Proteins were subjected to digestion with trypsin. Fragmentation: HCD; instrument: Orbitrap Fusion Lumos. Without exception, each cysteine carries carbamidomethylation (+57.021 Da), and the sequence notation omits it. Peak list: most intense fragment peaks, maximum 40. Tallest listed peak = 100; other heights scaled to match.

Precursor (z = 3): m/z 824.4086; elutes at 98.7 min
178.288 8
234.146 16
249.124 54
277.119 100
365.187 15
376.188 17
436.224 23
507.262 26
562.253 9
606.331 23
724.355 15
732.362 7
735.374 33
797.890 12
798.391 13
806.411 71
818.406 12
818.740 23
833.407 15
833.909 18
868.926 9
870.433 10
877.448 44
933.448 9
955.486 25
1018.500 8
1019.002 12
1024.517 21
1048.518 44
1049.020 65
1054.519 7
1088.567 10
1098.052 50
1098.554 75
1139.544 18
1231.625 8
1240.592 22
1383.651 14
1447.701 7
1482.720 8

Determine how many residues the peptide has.
It has 23 residues.

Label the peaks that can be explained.
277.119	b2
1098.554	y21²⁺ iso1
806.411	y8
1049.020	y20²⁺ iso1
249.124	a2
1098.052	y21²⁺
1048.518	y20²⁺
877.448	y9
735.374	y7
507.262	y5
955.486	y18²⁺
436.224	y4
606.331	y6
818.740	precursor-NH3³⁺
1240.592	y12
1024.517	y10
1139.544	y11
833.909	b15²⁺ iso1
376.188	b3
234.146	y2
365.187	y3
724.355	b13²⁺
833.407	b15²⁺
1383.651	y13
798.391	b14²⁺ iso1
1019.002	b19²⁺ iso1
818.406	precursor-H2O³⁺
797.890	b14²⁺
1088.567	b10
870.433	y16²⁺
562.253	b5
933.448	b17²⁺
868.926	b16²⁺
1018.500	b19²⁺
1482.720	y14
1231.625	b11
732.362	b7
1447.701	b13

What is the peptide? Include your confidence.
FEVGEGIEKVE[Methyl]TDFAAEVAAMSK
Probability: 0.90

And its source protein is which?
Elongation factor Ts (tsf, P0A6P3), residues 259 to 281.